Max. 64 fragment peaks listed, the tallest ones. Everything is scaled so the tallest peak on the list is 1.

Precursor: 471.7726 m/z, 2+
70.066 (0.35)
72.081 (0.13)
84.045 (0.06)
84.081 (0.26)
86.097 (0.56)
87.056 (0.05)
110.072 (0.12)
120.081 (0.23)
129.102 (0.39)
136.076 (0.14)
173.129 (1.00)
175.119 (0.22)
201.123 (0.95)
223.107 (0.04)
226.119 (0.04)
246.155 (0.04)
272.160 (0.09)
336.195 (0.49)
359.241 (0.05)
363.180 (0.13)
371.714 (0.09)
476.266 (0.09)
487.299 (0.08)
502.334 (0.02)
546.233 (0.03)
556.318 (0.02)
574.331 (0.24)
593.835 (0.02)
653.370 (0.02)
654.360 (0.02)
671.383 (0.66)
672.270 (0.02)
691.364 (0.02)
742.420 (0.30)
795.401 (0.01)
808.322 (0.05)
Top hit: SLAPSQLAR - very high
Calculated monoisotopic mass: 941.5294 Da
Error: +1.3 ppm
Bond coverage: 7 of 8
Source protein: DNA repair and recombination protein RAD54-like (Rad54l, P70270)
Organism: Mus musculus
Stretches of unproven order: S1-L2
Ions assigned:
- 173.129: a2
- 201.123: b2
- 671.383: y6
- 86.097: imm(L/I)
- 336.195: y6++
- 70.066: imm(P)
- 742.420: y7
- 574.331: y5
- 175.119: y1
- 272.160: b3
- 371.714: y7++
- 487.299: y4
- 84.045: imm(Q-NH3)
- 359.241: y3
- 246.155: y2
- 654.360: y6-NH3
- 556.318: y5-H2O
- 653.370: y6-H2O

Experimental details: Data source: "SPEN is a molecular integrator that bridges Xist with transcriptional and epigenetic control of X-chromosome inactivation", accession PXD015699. Material from Mus musculus was analysed. Sample details: material: nuclear extract; extract: GFP-trap immunoprecipitate. Cleavage enzyme: trypsin. Mass spectrometer Q Exactive HF-X, fragmentation HCD.